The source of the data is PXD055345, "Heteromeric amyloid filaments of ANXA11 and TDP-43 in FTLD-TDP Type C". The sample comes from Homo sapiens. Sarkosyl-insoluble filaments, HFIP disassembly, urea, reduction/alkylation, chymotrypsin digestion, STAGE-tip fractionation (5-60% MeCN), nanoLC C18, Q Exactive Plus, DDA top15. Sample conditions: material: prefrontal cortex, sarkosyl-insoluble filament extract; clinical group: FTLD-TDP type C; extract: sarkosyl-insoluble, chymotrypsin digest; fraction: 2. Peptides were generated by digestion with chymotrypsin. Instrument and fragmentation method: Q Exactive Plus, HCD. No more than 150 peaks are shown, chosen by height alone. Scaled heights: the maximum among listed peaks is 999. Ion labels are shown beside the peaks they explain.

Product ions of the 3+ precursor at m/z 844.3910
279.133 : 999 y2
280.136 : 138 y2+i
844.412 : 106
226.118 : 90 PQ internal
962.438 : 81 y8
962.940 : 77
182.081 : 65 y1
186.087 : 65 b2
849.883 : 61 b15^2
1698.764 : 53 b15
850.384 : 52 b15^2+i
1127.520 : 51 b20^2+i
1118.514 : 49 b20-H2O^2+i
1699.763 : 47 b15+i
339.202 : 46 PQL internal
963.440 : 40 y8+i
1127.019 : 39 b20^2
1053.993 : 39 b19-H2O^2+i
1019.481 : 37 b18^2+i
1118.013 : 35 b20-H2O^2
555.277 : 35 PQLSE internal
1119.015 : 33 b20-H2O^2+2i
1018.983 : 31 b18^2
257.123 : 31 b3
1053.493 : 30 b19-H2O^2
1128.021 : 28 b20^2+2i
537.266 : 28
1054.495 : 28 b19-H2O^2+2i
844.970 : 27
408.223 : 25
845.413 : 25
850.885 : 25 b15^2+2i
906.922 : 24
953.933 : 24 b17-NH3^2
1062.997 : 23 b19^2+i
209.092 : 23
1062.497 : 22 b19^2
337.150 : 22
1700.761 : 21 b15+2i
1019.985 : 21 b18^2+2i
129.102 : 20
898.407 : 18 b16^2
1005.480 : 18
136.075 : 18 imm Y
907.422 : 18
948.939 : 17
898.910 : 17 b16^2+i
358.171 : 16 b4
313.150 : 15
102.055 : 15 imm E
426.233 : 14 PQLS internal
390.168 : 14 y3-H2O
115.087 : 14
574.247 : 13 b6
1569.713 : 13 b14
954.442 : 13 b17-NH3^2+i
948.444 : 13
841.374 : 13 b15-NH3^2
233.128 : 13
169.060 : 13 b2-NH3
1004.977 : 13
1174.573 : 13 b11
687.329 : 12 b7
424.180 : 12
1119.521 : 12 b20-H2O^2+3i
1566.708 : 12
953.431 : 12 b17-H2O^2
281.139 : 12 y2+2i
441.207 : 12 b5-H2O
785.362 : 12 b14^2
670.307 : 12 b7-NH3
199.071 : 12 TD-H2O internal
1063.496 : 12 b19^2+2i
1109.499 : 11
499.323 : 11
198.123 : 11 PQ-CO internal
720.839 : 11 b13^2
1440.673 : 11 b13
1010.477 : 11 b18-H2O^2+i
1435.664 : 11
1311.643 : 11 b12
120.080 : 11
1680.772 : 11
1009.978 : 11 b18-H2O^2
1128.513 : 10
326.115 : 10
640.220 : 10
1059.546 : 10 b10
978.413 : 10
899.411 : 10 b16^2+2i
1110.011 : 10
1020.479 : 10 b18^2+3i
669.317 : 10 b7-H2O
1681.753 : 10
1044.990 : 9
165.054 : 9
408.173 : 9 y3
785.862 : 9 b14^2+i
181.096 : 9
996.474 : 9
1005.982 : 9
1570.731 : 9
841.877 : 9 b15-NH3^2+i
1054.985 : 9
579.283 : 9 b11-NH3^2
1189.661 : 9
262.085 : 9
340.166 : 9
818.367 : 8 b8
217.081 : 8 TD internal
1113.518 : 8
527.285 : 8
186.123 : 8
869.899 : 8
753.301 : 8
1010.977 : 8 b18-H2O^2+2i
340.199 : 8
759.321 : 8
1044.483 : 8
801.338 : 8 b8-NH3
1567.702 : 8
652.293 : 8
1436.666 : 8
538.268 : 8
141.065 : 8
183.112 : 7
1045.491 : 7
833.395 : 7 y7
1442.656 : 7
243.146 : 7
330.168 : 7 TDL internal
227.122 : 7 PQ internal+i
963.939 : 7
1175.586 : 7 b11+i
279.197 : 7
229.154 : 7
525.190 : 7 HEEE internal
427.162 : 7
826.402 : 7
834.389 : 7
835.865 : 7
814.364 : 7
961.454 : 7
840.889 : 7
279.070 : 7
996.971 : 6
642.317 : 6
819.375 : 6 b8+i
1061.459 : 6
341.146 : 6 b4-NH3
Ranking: {"ANATTDLMKLDHEEEPQLSEPY": 0.99}
Explained intensity: 75% | Source protein: Ganglioside-induced differentiation-associated protein 1-like 1 (GDAP1L1, Q96MZ0) | Residues: 186-207 | Taxon: Homo sapiens